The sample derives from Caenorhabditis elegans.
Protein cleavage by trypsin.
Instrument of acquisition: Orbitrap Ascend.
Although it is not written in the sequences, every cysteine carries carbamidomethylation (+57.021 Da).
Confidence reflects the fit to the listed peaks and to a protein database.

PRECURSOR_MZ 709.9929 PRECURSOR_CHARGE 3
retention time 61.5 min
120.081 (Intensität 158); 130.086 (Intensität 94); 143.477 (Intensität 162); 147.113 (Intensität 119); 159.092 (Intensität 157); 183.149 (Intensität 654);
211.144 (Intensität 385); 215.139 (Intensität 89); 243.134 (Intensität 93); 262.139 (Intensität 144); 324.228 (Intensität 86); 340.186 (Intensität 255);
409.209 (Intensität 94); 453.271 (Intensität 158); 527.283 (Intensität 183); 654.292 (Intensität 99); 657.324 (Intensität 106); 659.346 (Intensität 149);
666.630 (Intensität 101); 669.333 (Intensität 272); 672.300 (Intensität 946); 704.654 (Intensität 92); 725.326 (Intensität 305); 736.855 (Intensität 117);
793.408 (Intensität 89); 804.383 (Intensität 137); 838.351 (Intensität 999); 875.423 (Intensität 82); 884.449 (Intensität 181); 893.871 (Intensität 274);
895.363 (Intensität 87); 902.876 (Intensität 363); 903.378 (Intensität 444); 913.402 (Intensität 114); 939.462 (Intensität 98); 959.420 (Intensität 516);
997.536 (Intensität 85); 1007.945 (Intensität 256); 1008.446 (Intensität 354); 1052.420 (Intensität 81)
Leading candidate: LPIEPNEMDQTLANMFDK and a sodium ion in place of a proton (+21.982 Da), position not fixed by the fragments
How sure: very likely
Source protein: Condensin complex subunit dpy-26 (dpy-26, G5EGE9)
Fragment matches: 838.351 y14^2; 672.300 y17^3; 183.149 a2; 959.420 y16^2; 903.378 y15^2+i; 211.144 b2; 902.876 y15^2; 1008.446 y17^2+i; 725.326 y6; 893.871 y15-18^2; 1007.945 y17^2; 340.186 int PIE; 453.271 b4; 120.081 F immonium; 262.139 y2; 147.113 y1; 654.292 y5; 939.462 y8; 130.086 y1-17; 409.209 y3; 243.134 int IE; 215.139 int TL; 793.408 b7; 324.228 b3